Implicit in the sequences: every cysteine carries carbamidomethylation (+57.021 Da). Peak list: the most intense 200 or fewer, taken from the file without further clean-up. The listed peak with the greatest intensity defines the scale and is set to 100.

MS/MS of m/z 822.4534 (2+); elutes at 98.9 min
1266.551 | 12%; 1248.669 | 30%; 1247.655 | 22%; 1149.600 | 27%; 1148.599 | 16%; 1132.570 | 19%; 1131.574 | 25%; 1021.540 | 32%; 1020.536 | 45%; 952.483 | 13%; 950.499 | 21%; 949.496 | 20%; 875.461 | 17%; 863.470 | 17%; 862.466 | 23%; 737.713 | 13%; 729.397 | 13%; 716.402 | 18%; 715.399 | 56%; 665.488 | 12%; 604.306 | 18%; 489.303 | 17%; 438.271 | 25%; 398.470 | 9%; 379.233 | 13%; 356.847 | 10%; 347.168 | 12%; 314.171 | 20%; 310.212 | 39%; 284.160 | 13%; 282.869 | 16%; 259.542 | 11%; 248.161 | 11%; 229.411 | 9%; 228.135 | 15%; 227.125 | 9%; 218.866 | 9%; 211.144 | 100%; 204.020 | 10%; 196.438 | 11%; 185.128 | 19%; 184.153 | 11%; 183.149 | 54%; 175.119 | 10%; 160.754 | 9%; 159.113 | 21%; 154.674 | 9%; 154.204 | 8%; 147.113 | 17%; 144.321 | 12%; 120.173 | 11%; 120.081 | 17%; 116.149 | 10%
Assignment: SVPLVQASFPEGALTK - firm
Modified residues: none; Cleavages seen: 11 of 15; Protein match: Ankyrin 3 (ANK3, A0A671XW42); Position in protein: 1051-1066; Observed mass: 1642.892 Da
Peak assignments: 120.081 [imm. F] | 147.113 [y1] | 159.113 [a2] | 248.161 [y2] | 284.160 [b3] | 310.212 [internal-VPL] | 379.233 [b4-H2O] | 438.271 [internal-PLVQ] | 489.303 [y5] | 715.399 [y7] | 716.402 [y7 13C] | 729.397 [y14++] | 862.466 [y8] | 863.470 [y8 13C] | 949.496 [y9] | 950.499 [y9 13C] | 1020.536 [y10] | 1021.540 [y10 13C] | 1131.574 [y11-NH3] | 1132.570 [y11-NH3 13C] | 1148.599 [y11] | 1247.655 [y12] | 1248.669 [y12 13C]

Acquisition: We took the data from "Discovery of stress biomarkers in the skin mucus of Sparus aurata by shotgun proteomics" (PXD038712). The sample analysed here came from Sparus aurata. Recorded for this sample: material: skin mucus; treatment: hypoxia. The digestion used trypsin. Mass spectrometer: Q Exactive.